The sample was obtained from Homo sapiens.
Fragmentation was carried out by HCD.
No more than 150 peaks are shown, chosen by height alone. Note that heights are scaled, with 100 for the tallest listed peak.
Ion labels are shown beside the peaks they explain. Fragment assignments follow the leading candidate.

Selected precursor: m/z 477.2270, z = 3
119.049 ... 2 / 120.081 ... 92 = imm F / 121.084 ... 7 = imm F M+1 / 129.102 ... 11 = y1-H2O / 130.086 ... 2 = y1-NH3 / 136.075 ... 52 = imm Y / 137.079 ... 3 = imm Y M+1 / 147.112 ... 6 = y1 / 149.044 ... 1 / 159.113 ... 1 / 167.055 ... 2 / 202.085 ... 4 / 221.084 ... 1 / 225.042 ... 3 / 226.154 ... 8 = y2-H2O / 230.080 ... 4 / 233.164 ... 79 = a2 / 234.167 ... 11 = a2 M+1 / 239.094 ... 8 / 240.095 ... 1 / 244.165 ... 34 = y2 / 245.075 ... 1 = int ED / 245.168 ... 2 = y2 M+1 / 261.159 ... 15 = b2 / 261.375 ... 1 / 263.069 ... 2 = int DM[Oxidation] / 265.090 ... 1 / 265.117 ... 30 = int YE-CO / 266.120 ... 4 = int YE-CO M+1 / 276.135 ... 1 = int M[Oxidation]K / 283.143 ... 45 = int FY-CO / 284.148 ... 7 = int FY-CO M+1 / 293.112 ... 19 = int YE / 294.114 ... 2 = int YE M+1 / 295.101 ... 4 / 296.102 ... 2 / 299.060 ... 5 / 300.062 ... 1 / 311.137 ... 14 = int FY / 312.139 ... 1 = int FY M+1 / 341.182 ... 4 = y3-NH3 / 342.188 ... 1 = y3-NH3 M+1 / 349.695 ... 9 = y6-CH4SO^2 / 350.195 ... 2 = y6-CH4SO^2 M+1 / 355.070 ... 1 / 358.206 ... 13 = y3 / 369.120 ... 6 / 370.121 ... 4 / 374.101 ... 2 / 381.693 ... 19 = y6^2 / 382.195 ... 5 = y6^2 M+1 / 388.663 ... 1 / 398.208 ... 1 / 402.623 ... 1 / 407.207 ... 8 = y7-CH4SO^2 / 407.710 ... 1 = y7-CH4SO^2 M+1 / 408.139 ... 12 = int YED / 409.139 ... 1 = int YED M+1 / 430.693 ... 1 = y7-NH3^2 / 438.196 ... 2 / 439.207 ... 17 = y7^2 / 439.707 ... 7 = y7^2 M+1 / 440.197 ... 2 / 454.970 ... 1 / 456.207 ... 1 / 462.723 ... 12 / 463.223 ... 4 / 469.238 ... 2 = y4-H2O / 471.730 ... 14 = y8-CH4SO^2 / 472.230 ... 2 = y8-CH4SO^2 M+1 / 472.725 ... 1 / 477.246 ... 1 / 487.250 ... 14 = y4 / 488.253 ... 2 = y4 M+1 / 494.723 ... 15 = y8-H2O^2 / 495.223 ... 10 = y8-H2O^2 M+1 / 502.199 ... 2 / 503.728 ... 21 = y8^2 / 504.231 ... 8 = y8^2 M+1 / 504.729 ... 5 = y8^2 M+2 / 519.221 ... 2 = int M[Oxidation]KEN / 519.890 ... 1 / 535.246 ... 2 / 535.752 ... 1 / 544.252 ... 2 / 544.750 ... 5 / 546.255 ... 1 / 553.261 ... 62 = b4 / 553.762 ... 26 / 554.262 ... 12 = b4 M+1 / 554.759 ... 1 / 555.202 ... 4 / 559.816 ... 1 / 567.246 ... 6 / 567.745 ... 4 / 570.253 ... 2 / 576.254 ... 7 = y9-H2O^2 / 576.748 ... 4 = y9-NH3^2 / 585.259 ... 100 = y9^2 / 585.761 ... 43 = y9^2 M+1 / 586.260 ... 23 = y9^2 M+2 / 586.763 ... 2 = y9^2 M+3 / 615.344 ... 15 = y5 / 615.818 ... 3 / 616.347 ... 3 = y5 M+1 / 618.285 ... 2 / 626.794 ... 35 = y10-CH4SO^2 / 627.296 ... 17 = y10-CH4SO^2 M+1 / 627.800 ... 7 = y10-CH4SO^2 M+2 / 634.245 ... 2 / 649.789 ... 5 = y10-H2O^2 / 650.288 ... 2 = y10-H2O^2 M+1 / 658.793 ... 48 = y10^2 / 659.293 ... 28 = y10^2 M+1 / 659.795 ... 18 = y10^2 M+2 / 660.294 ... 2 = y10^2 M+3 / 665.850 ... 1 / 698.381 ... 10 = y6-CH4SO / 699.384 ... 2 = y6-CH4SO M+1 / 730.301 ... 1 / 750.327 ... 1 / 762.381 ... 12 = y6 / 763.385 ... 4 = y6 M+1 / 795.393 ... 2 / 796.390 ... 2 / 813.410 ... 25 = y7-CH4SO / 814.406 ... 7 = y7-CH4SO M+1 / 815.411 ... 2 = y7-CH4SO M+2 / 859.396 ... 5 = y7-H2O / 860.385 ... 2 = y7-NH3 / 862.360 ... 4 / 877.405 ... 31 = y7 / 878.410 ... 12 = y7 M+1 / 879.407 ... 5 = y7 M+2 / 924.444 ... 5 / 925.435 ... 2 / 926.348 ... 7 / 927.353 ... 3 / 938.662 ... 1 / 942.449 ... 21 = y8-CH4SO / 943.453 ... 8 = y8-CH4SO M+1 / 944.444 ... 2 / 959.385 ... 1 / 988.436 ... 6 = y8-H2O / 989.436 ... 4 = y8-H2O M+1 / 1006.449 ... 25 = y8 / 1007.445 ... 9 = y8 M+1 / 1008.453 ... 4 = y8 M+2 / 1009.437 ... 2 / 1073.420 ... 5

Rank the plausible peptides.
LFYEDM[Oxidation]KENPK
ID confidence: confident

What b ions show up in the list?
b2 and b4.

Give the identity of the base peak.
The signal at m/z 585.259 is annotated y9^2: the last 9 residues (YEDMKENPK), charge 2+.